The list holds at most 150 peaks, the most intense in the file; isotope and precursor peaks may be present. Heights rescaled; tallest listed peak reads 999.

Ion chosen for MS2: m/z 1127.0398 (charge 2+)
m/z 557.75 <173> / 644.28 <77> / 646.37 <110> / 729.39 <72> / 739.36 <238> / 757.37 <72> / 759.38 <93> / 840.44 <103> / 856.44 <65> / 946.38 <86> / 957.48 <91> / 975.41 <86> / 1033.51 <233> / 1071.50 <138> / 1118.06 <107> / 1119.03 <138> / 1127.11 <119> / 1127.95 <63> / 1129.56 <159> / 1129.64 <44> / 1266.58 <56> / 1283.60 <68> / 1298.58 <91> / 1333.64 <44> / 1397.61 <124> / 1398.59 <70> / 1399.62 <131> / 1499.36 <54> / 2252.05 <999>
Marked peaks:
b7: 644.28
y6-H2O: 646.37
b8-H2O: 739.36
b8: 757.37
b9: 856.44
y9: 1071.50
y11-NH3: 1266.58
y11: 1283.60
y12: 1397.61
Leading candidate: DGGDVISLVNPDDYEGM(ox)TVLK, probability 90%
PTMs: oxidation on M17; Elemental formula: C96H153N23O37S; Precursor mass error: +5.9 ppm; Explained intensity: 24%; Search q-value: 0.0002; Source protein: TonB-linked outer membrane protein, SusC/RagA family (SAMN05444388_10228, A0A1M5IBV6); Precursor neutral mass: 2252.065 Da; Residues whose order the peaks leave open: D1-S7, P11-D12, D13-K21

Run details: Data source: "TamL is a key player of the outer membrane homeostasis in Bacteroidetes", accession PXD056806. The sample under study is from Flavobacterium johnsoniae. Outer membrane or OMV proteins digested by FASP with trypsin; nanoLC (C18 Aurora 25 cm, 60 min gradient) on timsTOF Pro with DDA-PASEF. Experimental condition: medium: CYE medium. The peptides result from digestion with trypsin. Measured on timsTOF Pro.